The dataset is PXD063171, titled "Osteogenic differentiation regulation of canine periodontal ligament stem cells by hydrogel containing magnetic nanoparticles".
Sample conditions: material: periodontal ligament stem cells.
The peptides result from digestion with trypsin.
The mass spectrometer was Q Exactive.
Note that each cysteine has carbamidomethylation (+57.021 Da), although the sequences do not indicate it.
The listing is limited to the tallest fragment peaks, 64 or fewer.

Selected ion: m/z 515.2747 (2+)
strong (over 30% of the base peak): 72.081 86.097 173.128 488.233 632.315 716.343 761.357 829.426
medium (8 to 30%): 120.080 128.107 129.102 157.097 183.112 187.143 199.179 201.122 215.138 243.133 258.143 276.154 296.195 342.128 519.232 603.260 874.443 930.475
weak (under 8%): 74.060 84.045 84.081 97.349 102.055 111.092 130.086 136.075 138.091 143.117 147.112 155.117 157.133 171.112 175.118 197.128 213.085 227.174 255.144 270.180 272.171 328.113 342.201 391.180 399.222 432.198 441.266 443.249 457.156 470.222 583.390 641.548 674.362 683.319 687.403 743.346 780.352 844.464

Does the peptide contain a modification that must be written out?
No reportable modification.

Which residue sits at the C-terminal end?
K = lysine.

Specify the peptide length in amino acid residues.
The peptide is 9 residues long.

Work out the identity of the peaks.
147.112 (y1 +K), 276.154 (y2 +E), 391.180 (y3 +D), 488.233 (y4 +P), 603.260 (y5 +D), 716.343 (y6 +L), 829.426 (y7 +L), 930.475 (y8 +T), 201.122 (b2 +VT), 129.102 (y1-H2O), 130.086 (y1-NH3), 258.143 (y2-H2O), 470.222 (y4-H2O), 183.112 (b2-H2O), 296.195 (b3-H2O), 173.128 (a2), 187.143 (internal-TL-CO), 197.128 (internal-TL-H2O), 199.179 (internal-LL-CO), 213.085 (internal-DP), 215.138 (internal-TL), 227.174 (internal-LL), 328.113 (internal-DPD), 342.128 (internal-PDE), 342.201 (internal-LLD), 443.249 (internal-TLLD), 457.156 (internal-DPDE), 72.081 (Imm-V), 74.060 (Imm-T), 84.045 (Imm-E-H2O), 84.081 (Imm-K-NH3), 86.097 (Imm-L/I), 102.055 (Imm-E)

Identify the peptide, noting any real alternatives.
VTLLDPDEK (99%)

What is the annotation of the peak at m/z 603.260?
The ion y5 gives the peak at m/z 603.260; it corresponds to the last 5 residues (DPDEK), charge 1+.

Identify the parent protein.
NADH-cytochrome b5 reductase (CYB5R1, A0A8C0M4J8), residues 38 to 46.

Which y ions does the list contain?
y1, y2, y3, y4, y5, y6, y7 and y8.